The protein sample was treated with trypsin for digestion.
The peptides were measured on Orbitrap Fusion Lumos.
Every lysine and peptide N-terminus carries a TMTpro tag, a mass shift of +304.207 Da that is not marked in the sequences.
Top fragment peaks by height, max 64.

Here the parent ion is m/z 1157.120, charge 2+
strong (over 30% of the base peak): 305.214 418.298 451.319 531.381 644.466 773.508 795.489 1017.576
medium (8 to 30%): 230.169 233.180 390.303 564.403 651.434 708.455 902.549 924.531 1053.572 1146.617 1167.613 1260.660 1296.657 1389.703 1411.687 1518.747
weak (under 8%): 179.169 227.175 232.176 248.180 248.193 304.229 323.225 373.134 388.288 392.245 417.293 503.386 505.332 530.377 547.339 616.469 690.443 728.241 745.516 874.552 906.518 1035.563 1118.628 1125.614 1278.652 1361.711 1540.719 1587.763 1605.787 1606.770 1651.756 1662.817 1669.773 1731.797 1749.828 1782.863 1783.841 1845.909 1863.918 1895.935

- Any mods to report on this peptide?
  None to report.

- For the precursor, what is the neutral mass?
  2312.225 Da, where the mass equals 2 times (m/z − 1.00728).

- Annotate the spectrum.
  - y1+ +K, 451.319
- y2+ +I, 564.403
- y3+ +S, 651.434
- y4+ +G, 708.455
- y5+ +S, 795.489
- y6+ +E, 924.531
- y7+ +E, 1053.572
- y8+ +N, 1167.613
- y9+ +E, 1296.657
- y10+ +D, 1411.687
- y11+ +E, 1540.719
- y12+ +E, 1669.773
- y13+ +L, 1782.863
- y14+ +L, 1895.935
- b1+ +L, 418.298
- b2+ +L, 531.381
- b3+ +L, 644.466
- b4+ +E, 773.508
- b5+ +E, 902.549
- b6+ +D, 1017.576
- b7+ +E, 1146.617
- b8+ +N, 1260.660
- b9+ +E, 1389.703
- b10+ +E, 1518.747
- b11+ +S, 1605.787
- b13+ +GS, 1749.828
- y4-H2O+, 690.443
- y6-H2O+, 906.518
- y7-H2O+, 1035.563
- y9-H2O+, 1278.652
- y12-H2O+, 1651.756
- b11-H2O+, 1587.763
- a1+, 390.303
- a2+, 503.386
- a3+, 616.469
- a4+, 745.516
- a5+, 874.552
- a7+, 1118.628
- a9+, 1361.711
- LL internal, 227.175
- ENE internal, 373.134
- whole tag, 305.214

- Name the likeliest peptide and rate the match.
  LLLEEDENEESGSIK
ID confidence: 0.99
Other candidates: n/a

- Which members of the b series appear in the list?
  b1, b2, b3, b4, b5, b6, b7, b8, b9, b10, b11 and b13.

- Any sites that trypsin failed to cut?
  Count: 0.

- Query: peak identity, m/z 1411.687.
  That's y10+ at m/z 1411.687, in other words the last 10 residues (DENEESGSIK), charge 1+.